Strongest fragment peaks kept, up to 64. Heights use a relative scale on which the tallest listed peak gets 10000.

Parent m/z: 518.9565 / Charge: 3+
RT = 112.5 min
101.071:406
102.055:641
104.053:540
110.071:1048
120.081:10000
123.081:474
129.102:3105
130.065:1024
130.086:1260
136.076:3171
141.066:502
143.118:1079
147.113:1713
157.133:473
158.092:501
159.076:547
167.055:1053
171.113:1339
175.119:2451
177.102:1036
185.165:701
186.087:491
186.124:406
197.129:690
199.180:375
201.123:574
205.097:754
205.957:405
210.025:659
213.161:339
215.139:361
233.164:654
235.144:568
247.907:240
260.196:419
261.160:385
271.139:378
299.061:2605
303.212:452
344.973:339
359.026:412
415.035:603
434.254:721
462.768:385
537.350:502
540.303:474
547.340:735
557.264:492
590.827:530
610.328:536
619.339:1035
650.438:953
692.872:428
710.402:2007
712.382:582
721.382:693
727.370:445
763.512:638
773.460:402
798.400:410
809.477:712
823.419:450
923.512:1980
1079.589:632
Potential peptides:
1. LGFGTGVNVYLMKR, very strong
Elemental formula: C71H115N19O18S | Precursor error: +5.7 ppm | Matched intensity: 56% | Bonds covered: 12 of 13 | Protein's organism: Homo sapiens | Order taken from the database: G6-V7
Ion assignments: 104.053 imm M; 120.081 imm F; 136.076 imm Y; 141.066 GT-H2O internal; 143.118 a2; 158.092 y1-NH3; 159.076 GT internal; 171.113 b2; 175.119 y1; 177.102 GF-CO internal; 205.097 GF internal; 271.139 GVN internal; 303.212 y2; 434.254 y3; 540.303 y9²⁺; 547.340 y4; 590.827 y10²⁺; 610.328 y11-H2O²⁺; 619.339 y11²⁺; 692.872 y12²⁺; 710.402 y5; 712.382 y13-H2O²⁺; 721.382 y13²⁺; 809.477 y6; 923.512 y7; 1079.589 y9

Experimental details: This sample is of Homo sapiens origin. Sample details: strain: primary erythroid progenitor (CFU-E) cells; material: whole cell lysate; clinical group: healthy donor; treatment: unstimulated, growth factor deprived; method: label-free LC-MS/MS, Q Exactive. Enzymatic digestion was performed using trypsin. Fragment ions were generated by HCD.